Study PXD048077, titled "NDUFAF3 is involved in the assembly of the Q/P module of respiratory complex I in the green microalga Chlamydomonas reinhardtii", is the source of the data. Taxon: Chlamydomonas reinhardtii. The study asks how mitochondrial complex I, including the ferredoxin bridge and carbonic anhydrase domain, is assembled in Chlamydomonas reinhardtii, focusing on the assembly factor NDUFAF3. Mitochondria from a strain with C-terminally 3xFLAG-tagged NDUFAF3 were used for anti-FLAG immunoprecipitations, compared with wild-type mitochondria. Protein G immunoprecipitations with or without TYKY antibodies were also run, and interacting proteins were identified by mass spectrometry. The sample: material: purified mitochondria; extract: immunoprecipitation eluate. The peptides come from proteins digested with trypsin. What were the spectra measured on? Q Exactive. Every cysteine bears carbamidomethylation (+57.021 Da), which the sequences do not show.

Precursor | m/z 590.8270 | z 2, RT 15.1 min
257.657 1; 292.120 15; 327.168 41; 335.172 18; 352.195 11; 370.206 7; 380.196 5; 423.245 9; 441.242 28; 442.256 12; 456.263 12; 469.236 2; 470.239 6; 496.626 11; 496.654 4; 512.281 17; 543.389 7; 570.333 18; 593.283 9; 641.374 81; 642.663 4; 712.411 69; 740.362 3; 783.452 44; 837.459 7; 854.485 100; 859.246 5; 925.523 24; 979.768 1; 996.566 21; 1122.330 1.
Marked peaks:
570.333 → y_6
641.374 → y_7 +A
712.411 → y_8 +A
783.452 → y_9 +A
854.485 → y_10 +A
925.523 → y_11 +A
996.566 → y_12 +A
327.168 → b_4
469.236 → b_6 +AA
837.459 → y_10-NH3
380.196 → b_5-H2O
Top candidate: SPAAAAAAGAAPVR [confident, 99%]
Mods: none | Chemical formula: C50H85N17O16 | Precursor mass error: +2.9 ppm | Matched intensity: 69% | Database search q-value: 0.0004 | Protein: Uncharacterized protein (CHLRE_01g013250v5, A0A2K3E5K6) | Location: 170-183 | Taxon: Chlamydomonas reinhardtii